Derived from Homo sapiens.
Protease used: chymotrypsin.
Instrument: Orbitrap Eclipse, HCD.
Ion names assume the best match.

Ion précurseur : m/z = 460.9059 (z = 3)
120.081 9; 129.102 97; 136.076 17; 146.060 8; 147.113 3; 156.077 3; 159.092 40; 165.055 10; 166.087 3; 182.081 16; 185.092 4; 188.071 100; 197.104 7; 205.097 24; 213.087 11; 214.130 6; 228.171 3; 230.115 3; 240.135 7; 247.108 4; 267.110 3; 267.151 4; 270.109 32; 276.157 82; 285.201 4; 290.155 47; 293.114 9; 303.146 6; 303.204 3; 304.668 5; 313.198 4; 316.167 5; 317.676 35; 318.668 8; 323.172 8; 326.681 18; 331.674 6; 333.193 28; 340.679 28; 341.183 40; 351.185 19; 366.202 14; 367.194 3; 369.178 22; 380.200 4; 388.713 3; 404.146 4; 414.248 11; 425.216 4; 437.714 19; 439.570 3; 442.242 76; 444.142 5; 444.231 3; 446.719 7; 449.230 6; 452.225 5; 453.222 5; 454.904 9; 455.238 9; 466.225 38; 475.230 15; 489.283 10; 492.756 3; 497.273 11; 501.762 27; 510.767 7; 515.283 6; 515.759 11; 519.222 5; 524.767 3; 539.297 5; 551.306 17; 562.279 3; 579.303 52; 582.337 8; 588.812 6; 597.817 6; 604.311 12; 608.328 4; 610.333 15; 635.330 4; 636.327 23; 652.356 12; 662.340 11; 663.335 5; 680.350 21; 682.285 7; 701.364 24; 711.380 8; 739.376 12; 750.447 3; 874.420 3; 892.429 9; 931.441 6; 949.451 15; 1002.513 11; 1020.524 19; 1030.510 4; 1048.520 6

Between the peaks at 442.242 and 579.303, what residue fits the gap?
The interval measures 137.061 and matches histidine (H), residue mass 137.059.

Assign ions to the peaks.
{"y1": 205.097, "y2": 333.193, "y4": 489.283, "y5": 604.311, "y6": 701.364, "y6 2+": 351.185, "y11 2+": 662.340, "b2": 214.130, "b3": 313.198, "b4": 442.242, "b5": 579.303, "b5 2+": 290.155, "b6": 680.350, "b6 2+": 340.679, "b8": 892.429, "b8 2+": 446.719, "b9": 949.451, "b9 2+": 475.230, "b10": 1048.520, "b10 2+": 524.767, "b11 2+": 588.812, "y2-NH3": 316.167, "b2-NH3": 197.104, "b4-NH3": 425.216, "b5-NH3": 562.279, "b6-H2O 2+": 331.674, "b7-H2O 2+": 380.200, "b8-H2O": 874.420, "b8-H2O 2+": 437.714, "b9-H2O": 931.441, "b9-H2O 2+": 466.225, "b10-H2O": 1030.510, "b10-H2O 2+": 515.759, "a3": 285.201, "a4": 414.248, "a5": 551.306, "a6": 652.356, "a10": 1020.524, "p-H2O 3+": 454.904, "int(PD-CO)": 185.092, "int(PD)": 213.087, "int(VK)": 228.171, "int(EH)": 267.110, "int(PDG)": 270.109, "int(PDGV)": 369.178, "int(PDGVK)": 497.273, "imm(W)": 159.092, "p-H2O 3+ isotope": 455.238}

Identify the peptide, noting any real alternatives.
GRVEHTPDGVKW - confident, 99%

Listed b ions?
b2, b3, b4, b5, b6, b8, b9, b10 and b11.

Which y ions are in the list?
y1, y2, y4, y5, y6 and y11.

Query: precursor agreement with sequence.
m/z (calc) = 460.9055; error = +0.9 ppm.

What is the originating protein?
Glycogen phosphorylase, brain form (PYGB, P11216), residues 205 to 216.